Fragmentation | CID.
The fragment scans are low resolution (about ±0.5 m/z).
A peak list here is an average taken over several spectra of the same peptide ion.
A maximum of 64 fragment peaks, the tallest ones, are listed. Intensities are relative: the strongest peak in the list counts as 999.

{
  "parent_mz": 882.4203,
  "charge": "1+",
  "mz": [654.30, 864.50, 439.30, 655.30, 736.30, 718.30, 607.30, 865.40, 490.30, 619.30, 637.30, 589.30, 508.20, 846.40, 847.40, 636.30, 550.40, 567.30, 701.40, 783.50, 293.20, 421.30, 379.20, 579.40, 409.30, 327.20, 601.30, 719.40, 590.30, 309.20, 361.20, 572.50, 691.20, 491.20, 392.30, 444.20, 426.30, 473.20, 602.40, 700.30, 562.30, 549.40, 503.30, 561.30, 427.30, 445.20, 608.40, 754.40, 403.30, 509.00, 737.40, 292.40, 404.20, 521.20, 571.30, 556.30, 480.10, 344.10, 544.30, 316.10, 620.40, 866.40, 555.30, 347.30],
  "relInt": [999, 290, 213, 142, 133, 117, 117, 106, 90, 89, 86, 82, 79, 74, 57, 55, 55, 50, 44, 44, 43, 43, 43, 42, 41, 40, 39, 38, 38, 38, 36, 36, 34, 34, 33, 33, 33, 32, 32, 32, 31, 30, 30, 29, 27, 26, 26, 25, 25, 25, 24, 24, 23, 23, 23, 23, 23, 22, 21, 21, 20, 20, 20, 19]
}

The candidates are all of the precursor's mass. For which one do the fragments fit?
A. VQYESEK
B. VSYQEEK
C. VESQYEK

Option C: VESQYEK. Matching the b and y ions to the spectrum gives 4 for A, 3 for B and 8 for C.

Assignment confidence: firm, 99%
Annotation: y3 = 439.30; b5-H2O = 589.30; b5-H2O iso1 = 590.30; b5 = 607.30; b5 iso1 = 608.40; y5-NH3 = 637.30; y5 = 654.30; y5 iso1 = 655.30; b6-H2O = 718.30; b6-H2O iso1 = 719.40; b6 = 736.30; b6 iso1 = 737.40; prec-H2O = 864.50